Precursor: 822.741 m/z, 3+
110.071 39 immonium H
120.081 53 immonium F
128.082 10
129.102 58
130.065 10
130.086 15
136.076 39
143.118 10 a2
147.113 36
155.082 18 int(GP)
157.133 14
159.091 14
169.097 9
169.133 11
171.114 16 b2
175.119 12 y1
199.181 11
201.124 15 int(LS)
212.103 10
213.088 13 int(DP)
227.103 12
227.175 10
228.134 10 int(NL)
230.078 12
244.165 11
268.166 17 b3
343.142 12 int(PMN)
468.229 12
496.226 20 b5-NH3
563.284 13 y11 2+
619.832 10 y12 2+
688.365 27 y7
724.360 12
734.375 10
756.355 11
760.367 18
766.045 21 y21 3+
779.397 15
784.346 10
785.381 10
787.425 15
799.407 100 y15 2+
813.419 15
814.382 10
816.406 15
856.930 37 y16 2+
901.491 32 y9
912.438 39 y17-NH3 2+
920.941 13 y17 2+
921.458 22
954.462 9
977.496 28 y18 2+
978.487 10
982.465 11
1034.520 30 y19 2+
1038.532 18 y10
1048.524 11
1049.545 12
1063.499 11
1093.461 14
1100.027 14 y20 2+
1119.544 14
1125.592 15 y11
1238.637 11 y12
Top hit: LGPMNLQDPFDLSHNVAANVTGR
Conf.: near certain, 99%
Modifications: none | Calculated monoisotopic mass: 2465.2121 Da | Intensity explained: 54% | Backbone bonds with an ion: 13 of 22 | Measured neutral mass: 2465.201 Da

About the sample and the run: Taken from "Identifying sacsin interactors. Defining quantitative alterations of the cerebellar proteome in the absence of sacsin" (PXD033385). Organisms in this study: Homo sapiens and Mus musculus. Proteolysis was carried out with trypsin. Fragmented by HCD.